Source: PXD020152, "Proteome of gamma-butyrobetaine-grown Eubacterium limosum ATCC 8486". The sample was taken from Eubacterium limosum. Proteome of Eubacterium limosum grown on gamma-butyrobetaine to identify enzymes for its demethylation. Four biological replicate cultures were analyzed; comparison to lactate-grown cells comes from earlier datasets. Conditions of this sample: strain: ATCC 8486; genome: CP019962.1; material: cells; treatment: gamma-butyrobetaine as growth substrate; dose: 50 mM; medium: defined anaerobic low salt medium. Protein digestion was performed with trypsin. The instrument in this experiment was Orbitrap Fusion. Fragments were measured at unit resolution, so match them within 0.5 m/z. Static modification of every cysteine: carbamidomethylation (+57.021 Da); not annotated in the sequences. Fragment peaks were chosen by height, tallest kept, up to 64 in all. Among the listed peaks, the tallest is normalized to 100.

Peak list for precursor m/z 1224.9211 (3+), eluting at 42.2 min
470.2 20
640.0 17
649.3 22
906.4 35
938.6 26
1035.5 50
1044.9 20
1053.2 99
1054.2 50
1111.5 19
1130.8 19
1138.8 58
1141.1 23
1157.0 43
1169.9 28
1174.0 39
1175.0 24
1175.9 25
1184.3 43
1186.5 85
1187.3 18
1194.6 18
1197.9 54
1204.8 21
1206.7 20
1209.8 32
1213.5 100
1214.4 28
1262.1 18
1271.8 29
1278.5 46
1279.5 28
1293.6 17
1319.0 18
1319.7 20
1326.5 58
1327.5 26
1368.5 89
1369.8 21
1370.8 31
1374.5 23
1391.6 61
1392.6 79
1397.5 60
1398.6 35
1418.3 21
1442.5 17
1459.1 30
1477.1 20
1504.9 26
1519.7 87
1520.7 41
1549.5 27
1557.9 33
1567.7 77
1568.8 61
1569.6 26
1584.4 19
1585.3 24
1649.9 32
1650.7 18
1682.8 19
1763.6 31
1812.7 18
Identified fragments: y8+ = 938.6, y8++ = 470.2, y10+ +CD = 1213.5, y11+ +I = 1326.5, y12+ +A = 1397.5, y14+ +GI = 1567.7, y15+ +D = 1682.8, y20++ = 1141.1, y21++ +L = 1197.9, y22++ +E = 1262.1, y23++ +N[+0.9840] = 1319.7, y26++ +SVE = 1477.1, y31+++ = 1186.5, b5+ = 649.3, b9+ = 1035.5, b12+ +N[+0.9840]EL = 1392.6, b18++ = 1053.2, b20++ +GI = 1138.8, b21++ +A = 1174.0, b24++ +ICD = 1368.5, b28++ = 1585.3, b29++ +E = 1649.9, b31++ +VE = 1763.6, b12-H2O+ = 1374.5, b26-H2O++ = 1459.1, b8+ or y16++ = 906.4, y10+ 13C = 1214.4, y11+ 13C = 1327.5, y12+ 13C = 1398.6, y14+ 13C = 1568.8
Likeliest peptide: DRDYVASVEN[+0.9840]ELKPMLEDGIAICDTVYAEVEK [0.90]
Mods: deamidation on N10
Chemical formula: C158H250N38O58S2
Explained intensity: 58%
Bonds covered: 16 of 31
Stretches of unproven order: R2-V5, S7-E9, K13-E17, G19-I20, C23-D24, T25-A28, V30-E31